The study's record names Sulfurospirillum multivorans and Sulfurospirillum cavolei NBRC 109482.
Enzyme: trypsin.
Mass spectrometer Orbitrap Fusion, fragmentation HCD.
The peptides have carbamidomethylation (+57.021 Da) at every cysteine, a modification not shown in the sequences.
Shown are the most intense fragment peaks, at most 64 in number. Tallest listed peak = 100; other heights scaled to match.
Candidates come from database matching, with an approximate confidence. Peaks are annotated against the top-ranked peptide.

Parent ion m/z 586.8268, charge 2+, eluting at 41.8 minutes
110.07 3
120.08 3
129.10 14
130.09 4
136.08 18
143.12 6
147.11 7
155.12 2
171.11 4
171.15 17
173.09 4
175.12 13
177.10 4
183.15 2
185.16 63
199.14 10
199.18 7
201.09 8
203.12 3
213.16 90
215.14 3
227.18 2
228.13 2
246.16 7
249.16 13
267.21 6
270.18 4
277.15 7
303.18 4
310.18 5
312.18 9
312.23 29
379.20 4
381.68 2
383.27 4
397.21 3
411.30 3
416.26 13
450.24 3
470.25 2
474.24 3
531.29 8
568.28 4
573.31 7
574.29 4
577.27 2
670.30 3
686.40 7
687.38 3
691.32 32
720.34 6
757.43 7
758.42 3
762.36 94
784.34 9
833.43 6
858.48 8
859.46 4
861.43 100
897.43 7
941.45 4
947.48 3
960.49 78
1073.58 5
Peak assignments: [(175.12, "y_1"), (303.18, "y_2"), (416.26, "y_3"), (531.29, "y_4"), (691.32, "y_5"), (762.36, "y_6"), (381.68, "y_6²⁺"), (861.43, "y_7"), (960.49, "y_8"), (1073.58, "y_9"), (213.16, "b_2"), (312.23, "b_3"), (411.30, "b_4"), (185.16, "a_2"), (143.12, "int. VA-CO"), (171.11, "int. VA"), (171.15, "int. VV-CO"), (199.14, "int. VV"), (270.18, "int. VVA"), (383.27, "int. LVVA")]
Possible peptides: {"VLVVACDLQR": "99%"}
PTMs: only the fixed ones | Molecular formula: C50H89N15O15S | Precursor error: +0.6 ppm | Bond coverage: 9 of 9 | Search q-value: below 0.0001 | Order not shown by the fragments: none
Likely co-fragmented peptide: EALTAIVNNAR, 2+, precursor 586.33. Ions: b_2 201.09, y_2 246.16, y_4 474.24, y_5 573.31, y_6 686.40, y_7 757.43, y_8 858.48